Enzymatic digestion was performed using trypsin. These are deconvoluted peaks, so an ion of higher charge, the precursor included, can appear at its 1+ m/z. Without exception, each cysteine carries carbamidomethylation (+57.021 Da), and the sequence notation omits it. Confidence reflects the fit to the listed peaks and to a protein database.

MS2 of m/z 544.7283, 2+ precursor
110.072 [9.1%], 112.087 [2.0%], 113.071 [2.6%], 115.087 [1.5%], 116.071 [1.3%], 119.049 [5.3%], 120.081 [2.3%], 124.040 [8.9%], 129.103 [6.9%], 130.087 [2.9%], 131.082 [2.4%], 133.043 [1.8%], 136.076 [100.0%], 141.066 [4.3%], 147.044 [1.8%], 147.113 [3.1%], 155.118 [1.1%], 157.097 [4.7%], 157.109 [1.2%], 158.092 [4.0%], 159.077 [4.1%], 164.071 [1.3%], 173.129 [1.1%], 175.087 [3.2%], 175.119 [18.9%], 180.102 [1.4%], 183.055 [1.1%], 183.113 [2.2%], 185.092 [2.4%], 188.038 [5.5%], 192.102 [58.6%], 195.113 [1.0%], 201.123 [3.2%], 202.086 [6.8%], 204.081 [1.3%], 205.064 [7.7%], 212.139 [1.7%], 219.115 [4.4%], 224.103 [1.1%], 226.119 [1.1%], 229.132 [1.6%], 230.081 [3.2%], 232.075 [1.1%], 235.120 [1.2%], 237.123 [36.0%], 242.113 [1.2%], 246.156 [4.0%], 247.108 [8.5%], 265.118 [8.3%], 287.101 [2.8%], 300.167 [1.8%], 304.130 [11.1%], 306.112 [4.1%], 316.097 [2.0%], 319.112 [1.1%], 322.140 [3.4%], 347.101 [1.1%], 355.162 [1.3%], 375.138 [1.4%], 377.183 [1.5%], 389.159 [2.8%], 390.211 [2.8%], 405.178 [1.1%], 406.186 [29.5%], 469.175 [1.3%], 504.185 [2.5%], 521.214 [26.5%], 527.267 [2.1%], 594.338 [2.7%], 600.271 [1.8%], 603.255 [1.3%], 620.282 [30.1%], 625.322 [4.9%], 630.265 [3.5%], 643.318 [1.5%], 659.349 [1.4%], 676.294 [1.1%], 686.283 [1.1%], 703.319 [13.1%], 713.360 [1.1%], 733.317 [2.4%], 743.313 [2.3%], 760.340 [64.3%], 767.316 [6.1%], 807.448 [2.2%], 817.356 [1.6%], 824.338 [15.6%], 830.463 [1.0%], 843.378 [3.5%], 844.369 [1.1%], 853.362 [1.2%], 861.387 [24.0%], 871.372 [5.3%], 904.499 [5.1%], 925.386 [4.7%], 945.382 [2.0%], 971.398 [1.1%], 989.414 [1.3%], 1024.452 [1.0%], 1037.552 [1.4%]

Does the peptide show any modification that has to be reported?
Yes, it is modified: oxidation on M4.

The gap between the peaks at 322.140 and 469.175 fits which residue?
A residue mass of 147.035, that of methionine (M) with oxidation, matches the observed gap of 147.035.

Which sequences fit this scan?
1. YTGM[+15.9949]VDCAR, almost certain, 99%

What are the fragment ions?
- immonium R-NH3, 112.09
- int(TG-CO), 131.08
- immonium C(cam), 133.04
- immonium Y, 136.08
- int(TG-H2O), 141.07
- y1-H2O, 157.11
- y1-NH3, 158.09
- int(TG), 159.08
- y1, 175.12
- int(CA-CO), 204.08
- int(GM[+15.9949]), 205.06
- y2-NH3, 229.13
- int(CA), 232.08
- a2, 237.12
- y2, 246.16
- b2-H2O, 247.11
- b2, 265.12
- b3-H2O, 304.13
- int(TGM[+15.9949]), 306.11
- b3, 322.14
- int(DCA), 347.10
- y3-NH3, 389.16
- b4-CH4SO, 405.18
- y3, 406.19
- b4, 469.18
- y4-NH3, 504.19
- y4, 521.21
- y5-NH3, 603.26
- y5, 620.28
- y6-CH4SO, 703.32
- y7-CH4SO, 760.34
- y6, 767.32
- y7, 824.34
- y8-CH4SO, 861.39
- y8, 925.39